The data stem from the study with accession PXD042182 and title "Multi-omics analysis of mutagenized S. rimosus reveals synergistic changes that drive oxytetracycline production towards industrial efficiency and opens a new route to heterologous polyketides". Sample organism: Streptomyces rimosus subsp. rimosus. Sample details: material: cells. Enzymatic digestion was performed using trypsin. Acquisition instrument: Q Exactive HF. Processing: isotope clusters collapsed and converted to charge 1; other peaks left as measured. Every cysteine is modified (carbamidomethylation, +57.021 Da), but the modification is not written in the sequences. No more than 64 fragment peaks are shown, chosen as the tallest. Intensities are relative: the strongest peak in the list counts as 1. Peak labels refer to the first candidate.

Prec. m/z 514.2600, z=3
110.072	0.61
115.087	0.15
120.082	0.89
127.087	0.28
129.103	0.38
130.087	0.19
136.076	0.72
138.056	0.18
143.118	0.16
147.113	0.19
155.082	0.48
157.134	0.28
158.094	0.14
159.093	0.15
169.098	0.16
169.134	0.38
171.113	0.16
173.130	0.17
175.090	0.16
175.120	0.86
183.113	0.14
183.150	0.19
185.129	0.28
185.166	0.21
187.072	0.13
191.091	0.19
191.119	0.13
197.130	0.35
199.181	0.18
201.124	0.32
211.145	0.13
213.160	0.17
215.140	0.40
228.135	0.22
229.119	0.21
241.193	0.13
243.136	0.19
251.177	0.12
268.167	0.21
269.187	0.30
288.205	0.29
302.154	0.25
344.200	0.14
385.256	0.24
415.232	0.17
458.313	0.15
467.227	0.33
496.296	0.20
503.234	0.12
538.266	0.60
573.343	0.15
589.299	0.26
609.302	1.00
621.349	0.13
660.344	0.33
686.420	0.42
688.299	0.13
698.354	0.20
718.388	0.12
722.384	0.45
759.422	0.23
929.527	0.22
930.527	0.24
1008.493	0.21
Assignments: [(175.120, "y1"), (467.227, "y3"), (538.266, "y4"), (609.302, "y5"), (722.384, "y6"), (158.094, "y1-NH3"), (302.154, "b3-H2O"), (688.299, "b7-H2O"), (191.119, "a2"), (120.082, "F immonium"), (136.076, "Y immonium")]
Sequence: FATAADELLAAYER
Estimated confidence: 0.90
Modifications: none
Elemental formula: C69H105N17O23
Calculated mass: 1539.7569 Da
Matched intensity: 31%
Backbone bonds with an ion: 5 of 13
Source protein: Adenylosuccinate lyase (purB, A0ABY3ZEC3)
Residues: 164-177
Species: Streptomyces rimosus
Neutral mass: 1539.758 Da
Order not fixed by the main ion series: F1-L8, Y12-E13